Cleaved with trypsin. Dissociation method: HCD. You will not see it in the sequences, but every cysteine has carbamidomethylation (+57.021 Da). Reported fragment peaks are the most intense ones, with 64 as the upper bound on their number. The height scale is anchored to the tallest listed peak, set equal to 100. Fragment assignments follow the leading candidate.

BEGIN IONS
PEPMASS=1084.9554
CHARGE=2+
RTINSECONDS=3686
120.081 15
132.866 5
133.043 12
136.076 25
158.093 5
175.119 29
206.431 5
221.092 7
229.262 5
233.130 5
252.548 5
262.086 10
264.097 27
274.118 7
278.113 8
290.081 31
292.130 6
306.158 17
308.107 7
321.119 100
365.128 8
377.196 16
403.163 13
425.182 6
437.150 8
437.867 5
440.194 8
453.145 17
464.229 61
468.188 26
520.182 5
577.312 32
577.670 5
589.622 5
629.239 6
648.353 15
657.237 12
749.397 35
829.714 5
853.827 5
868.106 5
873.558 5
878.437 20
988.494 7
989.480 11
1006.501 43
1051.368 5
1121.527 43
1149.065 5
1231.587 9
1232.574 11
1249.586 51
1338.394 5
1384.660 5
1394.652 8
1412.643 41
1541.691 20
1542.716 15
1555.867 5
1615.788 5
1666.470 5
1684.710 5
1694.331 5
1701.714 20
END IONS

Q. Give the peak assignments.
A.
321.119,b3
464.229,y4
1249.586,y11
1121.527,y10
1006.501,y9
1412.643,y12
749.397,y7
577.312,y5
290.081,internal CE
175.119,y1
264.097,b2
468.188,b4
136.076,imm Y
1541.691,y13
1701.714,y14
878.437,y8
306.158,y2
453.145,internal CEY
377.196,y3
120.081,imm F
648.353,y6
133.043,imm C(cam)
989.480,y9-17
262.086,internal CE-28
1231.587,y11-18
437.150,internal FCE
440.194,a4
365.128,internal GFC
308.107,internal FC
988.494,y9-18
221.092,internal YG
292.130,internal YQ
1684.710,y14-17
158.093,y1-17

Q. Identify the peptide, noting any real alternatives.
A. [+43.0058]-GYGFCEYQDQETALSAMR (firm, 99%)

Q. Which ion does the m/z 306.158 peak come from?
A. The peak at m/z 306.158 is y2: the last 2 residues (MR), charge 1+.

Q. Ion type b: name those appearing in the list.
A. b2, b3 and b4.

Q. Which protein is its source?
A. Cleavage stimulation factor subunit 2 (CSTF2, P33240), residues 58 to 75 (shared; other genes: 1).